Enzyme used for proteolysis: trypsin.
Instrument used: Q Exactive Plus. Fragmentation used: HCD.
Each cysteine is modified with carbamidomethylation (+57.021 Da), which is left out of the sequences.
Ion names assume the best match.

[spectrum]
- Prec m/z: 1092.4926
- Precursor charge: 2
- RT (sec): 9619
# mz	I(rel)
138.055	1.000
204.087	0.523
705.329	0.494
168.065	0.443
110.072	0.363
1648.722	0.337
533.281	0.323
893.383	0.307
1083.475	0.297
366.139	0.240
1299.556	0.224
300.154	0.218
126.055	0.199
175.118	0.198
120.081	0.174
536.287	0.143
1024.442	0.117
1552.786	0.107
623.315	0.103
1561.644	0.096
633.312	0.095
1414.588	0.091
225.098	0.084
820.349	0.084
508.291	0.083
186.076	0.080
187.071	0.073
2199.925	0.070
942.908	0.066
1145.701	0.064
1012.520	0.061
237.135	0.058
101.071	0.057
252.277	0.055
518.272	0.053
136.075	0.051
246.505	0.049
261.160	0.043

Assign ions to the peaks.
- 705.329: y6
- 110.072: immonium H
- 1648.722: y14
- 533.281: y4
- 893.383: y15(2+)
- 1083.475: p-H2O(2+)
- 1299.556: y11
- 300.154: b3
- 175.118: y1
- 120.081: immonium F
- 536.287: b5
- 1024.442: y9
- 623.315: b6
- 1561.644: y13
- 1414.588: y12
- 225.098: internal HS
- 820.349: y7
- 187.071: b2
- 942.908: y16(2+)
- 237.135: internal VH
- 101.071: immonium Q
- 518.272: b5-H2O

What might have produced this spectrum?
EGLVHSFDFQGFN[+0.9840]GDWTAR
ID confidence: 99%

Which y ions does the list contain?
y1, y4, y6, y7, y9, y11, y12, y13, y14, y15 and y16.